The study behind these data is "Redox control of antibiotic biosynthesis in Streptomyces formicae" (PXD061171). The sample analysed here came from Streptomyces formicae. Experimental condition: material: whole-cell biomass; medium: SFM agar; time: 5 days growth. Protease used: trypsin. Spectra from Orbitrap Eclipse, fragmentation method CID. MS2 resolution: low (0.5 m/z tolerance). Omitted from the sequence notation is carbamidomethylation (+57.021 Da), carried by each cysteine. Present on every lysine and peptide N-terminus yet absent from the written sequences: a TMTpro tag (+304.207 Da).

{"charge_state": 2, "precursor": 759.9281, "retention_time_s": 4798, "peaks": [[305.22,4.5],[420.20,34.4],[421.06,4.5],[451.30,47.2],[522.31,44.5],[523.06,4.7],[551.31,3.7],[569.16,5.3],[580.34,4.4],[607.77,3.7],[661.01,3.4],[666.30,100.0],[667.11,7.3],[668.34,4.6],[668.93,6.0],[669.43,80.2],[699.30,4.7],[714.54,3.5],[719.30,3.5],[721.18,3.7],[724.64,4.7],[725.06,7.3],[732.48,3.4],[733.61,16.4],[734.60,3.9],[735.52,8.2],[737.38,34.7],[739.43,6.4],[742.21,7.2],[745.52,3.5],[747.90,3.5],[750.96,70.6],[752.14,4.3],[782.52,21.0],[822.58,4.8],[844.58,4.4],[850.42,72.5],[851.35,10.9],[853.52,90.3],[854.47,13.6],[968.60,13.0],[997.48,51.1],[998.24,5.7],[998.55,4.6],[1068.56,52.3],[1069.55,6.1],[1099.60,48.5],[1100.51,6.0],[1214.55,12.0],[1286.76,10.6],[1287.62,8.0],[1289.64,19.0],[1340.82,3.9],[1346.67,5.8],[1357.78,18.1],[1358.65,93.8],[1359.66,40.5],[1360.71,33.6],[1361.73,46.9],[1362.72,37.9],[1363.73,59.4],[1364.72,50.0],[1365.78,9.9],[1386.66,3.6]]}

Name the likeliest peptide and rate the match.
{"DMDAIFAK": "very high, 99%"}

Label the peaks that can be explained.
[(420.20, "b1"), (421.06, "b1 13C"), (451.30, "y1"), (522.31, "y2"), (551.31, "b2"), (666.30, "b3"), (667.11, "b3 13C"), (669.43, "y3"), (719.30, "b4-H2O"), (737.38, "b4"), (750.96, "precursor-H2O²⁺"), (782.52, "y4"), (850.42, "b5"), (851.35, "b5 13C"), (853.52, "y5"), (854.47, "y5 13C"), (968.60, "y6"), (997.48, "b6"), (1068.56, "b7"), (1069.55, "b7 13C"), (1099.60, "y7"), (1100.51, "y7 13C")]

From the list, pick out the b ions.
b1, b2, b3, b4, b5, b6 and b7.